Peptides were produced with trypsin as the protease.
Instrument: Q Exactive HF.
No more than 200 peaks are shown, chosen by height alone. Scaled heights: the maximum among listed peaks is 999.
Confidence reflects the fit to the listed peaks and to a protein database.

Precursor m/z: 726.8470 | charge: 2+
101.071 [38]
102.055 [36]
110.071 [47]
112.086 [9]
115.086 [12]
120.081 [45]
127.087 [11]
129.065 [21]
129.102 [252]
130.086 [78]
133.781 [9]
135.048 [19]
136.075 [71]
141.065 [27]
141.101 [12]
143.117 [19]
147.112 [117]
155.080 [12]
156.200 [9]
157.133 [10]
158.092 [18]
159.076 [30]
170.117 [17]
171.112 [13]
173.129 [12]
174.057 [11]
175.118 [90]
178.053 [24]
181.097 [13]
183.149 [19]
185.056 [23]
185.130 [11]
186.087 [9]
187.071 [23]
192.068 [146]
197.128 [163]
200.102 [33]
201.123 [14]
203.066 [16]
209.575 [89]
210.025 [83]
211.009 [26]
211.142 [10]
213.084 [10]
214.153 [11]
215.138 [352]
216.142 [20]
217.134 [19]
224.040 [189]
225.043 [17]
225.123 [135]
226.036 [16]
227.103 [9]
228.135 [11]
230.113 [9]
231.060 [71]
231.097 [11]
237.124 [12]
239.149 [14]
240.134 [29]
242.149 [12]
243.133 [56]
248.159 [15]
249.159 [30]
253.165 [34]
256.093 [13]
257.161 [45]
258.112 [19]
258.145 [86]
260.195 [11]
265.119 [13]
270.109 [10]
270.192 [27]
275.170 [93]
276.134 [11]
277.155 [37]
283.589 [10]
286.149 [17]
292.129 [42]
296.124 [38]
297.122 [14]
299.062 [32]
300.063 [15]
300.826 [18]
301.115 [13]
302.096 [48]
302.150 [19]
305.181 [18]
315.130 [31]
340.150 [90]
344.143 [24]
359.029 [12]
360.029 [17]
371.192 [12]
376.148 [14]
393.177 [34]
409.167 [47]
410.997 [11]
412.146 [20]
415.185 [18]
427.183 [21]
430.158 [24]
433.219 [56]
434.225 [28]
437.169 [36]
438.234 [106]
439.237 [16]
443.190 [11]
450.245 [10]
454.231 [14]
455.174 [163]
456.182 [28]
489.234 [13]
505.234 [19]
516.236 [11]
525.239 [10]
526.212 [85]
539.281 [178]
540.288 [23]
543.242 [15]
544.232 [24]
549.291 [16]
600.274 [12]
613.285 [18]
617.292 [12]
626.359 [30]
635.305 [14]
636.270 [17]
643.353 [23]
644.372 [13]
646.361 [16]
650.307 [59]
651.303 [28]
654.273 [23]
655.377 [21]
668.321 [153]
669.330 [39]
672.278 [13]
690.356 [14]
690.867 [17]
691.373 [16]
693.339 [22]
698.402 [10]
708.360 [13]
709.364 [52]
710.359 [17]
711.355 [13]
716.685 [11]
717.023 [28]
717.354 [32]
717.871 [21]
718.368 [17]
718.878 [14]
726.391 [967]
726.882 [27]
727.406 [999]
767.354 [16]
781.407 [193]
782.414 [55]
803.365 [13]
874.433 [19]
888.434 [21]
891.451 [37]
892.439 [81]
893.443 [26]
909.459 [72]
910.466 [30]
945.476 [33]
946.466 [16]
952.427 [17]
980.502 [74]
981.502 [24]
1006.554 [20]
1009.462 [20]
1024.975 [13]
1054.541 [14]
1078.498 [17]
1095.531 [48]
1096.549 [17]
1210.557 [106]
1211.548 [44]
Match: ELDDAQLETYQK
Est. probability: 99%
Modifications: none; Elemental formula: C62H97N15O25; Calculated mass: 1451.6780 Da; Precursor error: +1.0 ppm; Intensity explained: 42%
Peak assignments:
101.071  Q immonium
102.055  a1
129.102  y1-H2O
130.086  y1-NH3
136.075  Y immonium
147.112  y1
159.076  DA-CO internal
187.071  DA internal
200.102  AQ internal
203.066  DD-CO internal
214.153  QL-CO internal
215.138  a2
216.142  a2+i
225.123  b2-H2O
231.060  DD internal
231.097  ET internal
237.124  TY-CO internal
242.149  QL internal
243.133  b2
257.161  y2-H2O
258.145  y2-NH3
265.119  TY internal
275.170  y2
292.129  YQ internal
302.096  DDA internal
315.130  DAQ internal
340.150  b3-H2O
344.143  LDD internal
371.192  QLE internal
393.177  TYQ internal
430.158  DDAQ internal
438.234  y3
439.237  y3+i
455.174  b4-H2O
456.182  b4-H2O+i
526.212  b5-H2O
539.281  y4
540.288  y4+i
650.307  y5-H2O
654.273  b6-H2O
668.321  y5
669.330  y5+i
672.278  b6
767.354  b7-H2O
781.407  y6
782.414  y6+i
891.451  y7-H2O
892.439  y7-NH3
893.443  y7-NH3+i
909.459  y7
910.466  y7+i
980.502  y8
981.502  y8+i
1078.498  y9-NH3
1095.531  y9
1210.557  y10